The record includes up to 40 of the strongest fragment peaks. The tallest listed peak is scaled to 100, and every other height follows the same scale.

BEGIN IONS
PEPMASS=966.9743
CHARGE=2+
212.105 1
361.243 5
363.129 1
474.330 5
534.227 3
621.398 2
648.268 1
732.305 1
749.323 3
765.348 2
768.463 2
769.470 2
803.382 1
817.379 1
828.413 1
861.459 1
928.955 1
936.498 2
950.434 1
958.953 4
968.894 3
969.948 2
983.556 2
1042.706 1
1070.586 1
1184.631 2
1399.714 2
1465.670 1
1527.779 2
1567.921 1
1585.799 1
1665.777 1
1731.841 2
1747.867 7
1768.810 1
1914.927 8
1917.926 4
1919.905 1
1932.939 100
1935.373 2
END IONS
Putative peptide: ANYGQNTNSSQFFITLK
Match confidence: very strong, 99%
Modified residues: none; Formula: C86H129N23O28; Explained intensity: 73%; Bonds covered: 11 of 16; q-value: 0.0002; From protein: E3 SUMO-protein ligase RanBP2 (Ranbp2, Q9ERU9); Position in protein: 2990-3006; Taxon: Mus musculus
Ions assigned:
precursor	1932.939
y15	1747.867
y3	361.243
y4	474.330
b5	534.227
b7	749.323
y10	1184.631
y5	621.398
y6	768.463
y13	1527.779
y8	983.556
y12	1399.714
y9	1070.586
b6	648.268
b7-NH3	732.305
b16-H2O	1768.810

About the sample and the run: The sample derives from Mus musculus. The study examines the role of Lima1 in mouse embryos and pluripotent stem cells, including its control by the naive pluripotency circuit and its function in membrane blebbing and mitochondrial energetics. This proteomics dataset identifies potential Lima1 interactors by proximity-dependent biotinylation followed by enrichment of biotinylated peptides. Sample conditions: treatment: proximity-dependent biotinylation of Lima1 interactors; extract: anti-biotin antibody enrichment of biotinylated peptides. Protease for the digest: trypsin. Tandem mass spectra were obtained on timsTOF Pro. Multiply charged fragments may be listed at their singly charged m/z, since the data were charge-deconvoluted.